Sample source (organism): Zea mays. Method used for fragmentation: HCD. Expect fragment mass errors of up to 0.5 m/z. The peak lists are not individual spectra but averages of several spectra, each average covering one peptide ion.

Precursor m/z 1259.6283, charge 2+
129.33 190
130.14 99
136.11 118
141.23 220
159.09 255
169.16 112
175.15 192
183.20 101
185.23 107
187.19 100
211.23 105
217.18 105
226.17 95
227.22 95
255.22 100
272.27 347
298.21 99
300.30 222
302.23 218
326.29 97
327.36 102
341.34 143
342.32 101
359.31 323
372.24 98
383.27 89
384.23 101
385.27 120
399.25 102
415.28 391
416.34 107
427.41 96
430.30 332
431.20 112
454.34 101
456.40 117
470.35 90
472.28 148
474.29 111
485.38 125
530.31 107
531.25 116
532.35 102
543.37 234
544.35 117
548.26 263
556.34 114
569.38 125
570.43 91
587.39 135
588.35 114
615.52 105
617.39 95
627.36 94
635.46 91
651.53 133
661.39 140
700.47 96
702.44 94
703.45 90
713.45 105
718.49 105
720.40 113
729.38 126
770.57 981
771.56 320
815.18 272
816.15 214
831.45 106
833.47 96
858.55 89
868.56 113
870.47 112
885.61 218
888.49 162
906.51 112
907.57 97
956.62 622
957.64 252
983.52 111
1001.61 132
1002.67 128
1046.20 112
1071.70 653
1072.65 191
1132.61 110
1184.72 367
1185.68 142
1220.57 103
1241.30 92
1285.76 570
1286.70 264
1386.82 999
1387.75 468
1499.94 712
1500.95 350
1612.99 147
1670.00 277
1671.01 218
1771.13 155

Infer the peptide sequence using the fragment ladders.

The precursor's neutral mass is 2517.242 Da, given m/z 1259.6283 and charge 2+.

Reading from the C-terminal end, the y series starts at water plus a proton (19.018):
y1 175.15: +156.13 = R
y3 359.31: +184.16 = a gap that could be A + L/I, or P + S
y4 430.30: +70.99 = A
y5 543.37: +113.07 = L/I
y7 713.45: +170.08 = a gap that could be A + V, or G + L/I
y8 770.57: +57.12 = G
y9 885.61: +115.04 = D
y10 956.62: +71.01 = A
y11 1071.70: +115.08 = D
y12 1184.72: +113.02 = L/I
y13 1285.76: +101.04 = T
y14 1386.82: +101.06 = T
y15 1499.94: +113.12 = L/I
y16 1612.99: +113.05 = L/I
y17 1670.00: +57.01 = G
y18 1771.13: +101.13 = T
From the end of the y ladder to the whole peptide (MH+): 747.12 = a gap (residues unknown)

From a start of one proton (1.007), the b ions read from the N-terminal end:
b2 300.30: +299.29 = a gap that could be L/I + W
b3 415.28: +114.98 = D
b5 661.39: +246.11 = a gap that could be D + M, or F + V, or M(+15.99) + V
b? 906.51: +245.12 = a gap that could be M + N
b? 1132.61: +226.10 = a gap that could be E + P, or L/I + L/I

b 661.39 plus y 1771.13 differs from the neutral mass plus two protons by 86.74 = S

So far the sequence reads [299.29 Da]D[246.11 Da]STGLLTTLDADG[170.08 Da]LA[184.16 Da]R, with masses in place of the unread parts. Any L could be I.

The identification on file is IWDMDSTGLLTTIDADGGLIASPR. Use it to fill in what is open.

Gap 299.29 -> IW (299.163)
Gap 246.11 -> MD (246.067)
Gap 170.08 -> GL (170.106)
Gap 184.16 -> SP (184.085)
The peptide's calculated mass is 2517.242 Da.

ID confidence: 0.99
Matched peaks:
| m/z | ion |
|---|---|
| 1386.82 | y14+ |
| 770.57 | y8+ |
| 1499.94 | y15+ |
| 1071.70 | y11+ |
| 956.62 | y10+ |
| 1285.76 | y13+ |
| 1387.75 | y14+ isotope |
| 415.28 | b3+ |
| 1184.72 | y12+ |
| 1500.95 | y15+ isotope |
| 272.27 | y2+ or a2+ |
| 430.30 | y4+ |
| 359.31 | y3+ |
| 771.56 | y8+ isotope |
| 1670.00 | y17+ |
| 1286.70 | y13+ isotope |
| 159.09 | W immonium |
| 957.64 | y10+ isotope |
| 543.37 | y5+ |
| 300.30 | b2+ |
| 885.61 | y9+ |
| 1671.01 | y17+ isotope |
| 175.15 | y1+ |
| 1072.65 | y11+ isotope |
| 888.49 | b8-H2O+ |
| 1771.13 | y18+ |
| 1612.99 | y16+ |
| 1185.68 | y12+ isotope |
| 661.39 | b5+ |
| 1001.61 | b9-H2O+ |
| 720.40 | a6+ |
| 868.56 | y9-NH3+ |
| 906.51 | b8+ |
| 431.20 | y4+ isotope |
| 1132.61 | b10+ |
| 416.34 | b3+ isotope |
| 831.45 | b7-H2O+ |
| 713.45 | y7+ |
| 255.22 | y2-NH3+ |